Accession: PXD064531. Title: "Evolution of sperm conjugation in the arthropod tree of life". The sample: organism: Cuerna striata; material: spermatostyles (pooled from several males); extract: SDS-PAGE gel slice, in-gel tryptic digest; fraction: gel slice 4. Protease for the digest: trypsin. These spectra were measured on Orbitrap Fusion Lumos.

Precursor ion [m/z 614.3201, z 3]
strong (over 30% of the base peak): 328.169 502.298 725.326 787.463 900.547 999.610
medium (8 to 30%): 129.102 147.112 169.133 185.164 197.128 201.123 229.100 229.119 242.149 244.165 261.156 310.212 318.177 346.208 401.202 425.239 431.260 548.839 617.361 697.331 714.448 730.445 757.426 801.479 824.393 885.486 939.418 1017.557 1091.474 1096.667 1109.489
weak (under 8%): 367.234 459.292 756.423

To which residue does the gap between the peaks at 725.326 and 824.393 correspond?
The residue mass of valine (V) is 99.068, which matches the gap of 99.067.

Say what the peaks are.
b(6) (725.326), y(5) (502.298), b(10)-H2O (1109.489), b(7) (824.393), y(1)-H2O (129.102), y(4) (431.260), y(3) (318.177), b(8) (939.418), b(13)-NH3²⁺ (697.331), y(7) (714.448), y(8) (801.479), internal PIV (310.212), y(1) (147.112), internal ALG (242.149), y(2) (261.156), internal PIVD (425.239), y(10) (1017.557)

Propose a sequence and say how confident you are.
1. (-17.03)-QC(+57.02)DKPIVDTSVIALGNK	confident, 99%
Further peaks fit a co-eluting peptide: MPVIGLGTLQAK [z=2] - b(2) (229.100), b(3) (328.169), y(3) (346.208), y(4) (459.292), y(6) (617.361), y(7) (730.445), y(8) (787.463), y(9) (900.547), y(10) (999.610), y(11) (1096.667)